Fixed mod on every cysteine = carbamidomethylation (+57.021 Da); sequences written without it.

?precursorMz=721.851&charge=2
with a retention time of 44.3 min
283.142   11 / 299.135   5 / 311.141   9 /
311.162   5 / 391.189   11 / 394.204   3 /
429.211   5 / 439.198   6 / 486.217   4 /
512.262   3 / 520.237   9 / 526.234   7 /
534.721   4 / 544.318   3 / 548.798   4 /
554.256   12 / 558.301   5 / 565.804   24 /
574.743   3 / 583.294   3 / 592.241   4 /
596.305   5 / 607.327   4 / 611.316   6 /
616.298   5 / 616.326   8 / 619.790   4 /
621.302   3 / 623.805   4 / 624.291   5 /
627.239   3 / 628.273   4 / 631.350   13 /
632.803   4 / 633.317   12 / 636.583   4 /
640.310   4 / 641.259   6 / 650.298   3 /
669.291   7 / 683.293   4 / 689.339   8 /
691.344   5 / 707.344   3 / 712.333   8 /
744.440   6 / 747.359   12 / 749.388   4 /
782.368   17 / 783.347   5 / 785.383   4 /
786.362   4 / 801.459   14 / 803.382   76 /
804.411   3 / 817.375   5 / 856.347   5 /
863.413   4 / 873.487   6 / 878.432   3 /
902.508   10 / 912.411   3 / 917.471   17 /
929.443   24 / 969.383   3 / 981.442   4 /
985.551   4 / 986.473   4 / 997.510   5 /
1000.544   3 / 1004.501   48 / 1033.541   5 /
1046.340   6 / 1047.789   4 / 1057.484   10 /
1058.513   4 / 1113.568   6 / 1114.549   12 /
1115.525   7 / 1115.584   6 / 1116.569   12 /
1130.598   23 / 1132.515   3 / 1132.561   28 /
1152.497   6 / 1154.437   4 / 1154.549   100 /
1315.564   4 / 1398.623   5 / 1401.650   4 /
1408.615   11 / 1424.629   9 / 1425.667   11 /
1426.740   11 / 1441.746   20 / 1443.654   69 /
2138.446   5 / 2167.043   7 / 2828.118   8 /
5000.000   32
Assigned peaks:
- 283.142: a2
- 311.141: b2
- 391.189: y3
- 439.198: b3
- 520.237: y4
- 526.234: b4
- 616.298: y5-NH3
- 621.302: b5-H2O
- 633.317: y5
- 747.359: y6
- 786.362: y7-H2O
- 917.471: y8
- 986.473: y9-H2O
- 1004.501: y9
- 1114.549: y10-H2O
- 1115.525: y10-NH3
- 1132.561: y10
Peptide candidates:
1. FYQSLGNIETDR (99%)
Elemental formula: C63H95N17O22 | Calculated monoisotopic mass: 1441.6838 Da | Backbone bonds with an ion: 7 of 11 | Observed mass: 1441.687 Da | Residues the ladder does not order: F1-Y2, L5-G6, T10-R12

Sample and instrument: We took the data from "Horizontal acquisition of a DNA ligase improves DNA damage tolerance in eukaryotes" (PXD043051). Organism(s): Adineta vaga. The sample: material: whole animal soluble protein extract. Peptides were produced with trypsin as the protease. MS/MS acquired on timsTOF Pro.